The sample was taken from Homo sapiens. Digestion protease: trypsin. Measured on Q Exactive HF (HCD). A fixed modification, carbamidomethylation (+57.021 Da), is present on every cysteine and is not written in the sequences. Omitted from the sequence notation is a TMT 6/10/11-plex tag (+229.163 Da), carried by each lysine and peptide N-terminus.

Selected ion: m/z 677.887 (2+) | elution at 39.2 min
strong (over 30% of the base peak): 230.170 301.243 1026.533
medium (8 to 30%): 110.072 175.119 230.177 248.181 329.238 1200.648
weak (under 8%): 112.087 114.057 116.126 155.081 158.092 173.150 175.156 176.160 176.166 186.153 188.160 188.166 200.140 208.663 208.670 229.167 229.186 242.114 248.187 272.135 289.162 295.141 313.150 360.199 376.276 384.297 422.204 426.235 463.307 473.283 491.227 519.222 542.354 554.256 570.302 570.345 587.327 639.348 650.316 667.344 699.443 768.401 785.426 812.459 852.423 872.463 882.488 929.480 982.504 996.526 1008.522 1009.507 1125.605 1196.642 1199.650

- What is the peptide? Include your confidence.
  VPGSPTNLANR
Reliability: very high, 99%
Close rivals: n/a

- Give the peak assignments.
  112.087 [R-NH3 immonium] | 158.092 [y1-NH3] | 175.119 [y1] | 230.170 [intact tag] | 242.114 [internal PGS] | 272.135 [y2-NH3] | 289.162 [y2] | 295.141 [internal PTN-H2O] | 301.243 [a1] | 313.150 [internal PTN] | 329.238 [b1] | 360.199 [y3] | 426.235 [internal PTNL] | 473.283 [y4] | 542.354 [a4] | 554.256 [internal PGSPTN] | 570.302 [y5-NH3] | 570.345 [b4] | 587.327 [y5] | 768.401 [y7-NH3] | 785.426 [y7] | 872.463 [y8] | 882.488 [b7] | 929.480 [y9] | 1008.522 [y10-H2O] | 1009.507 [y10-NH3] | 1026.533 [y10]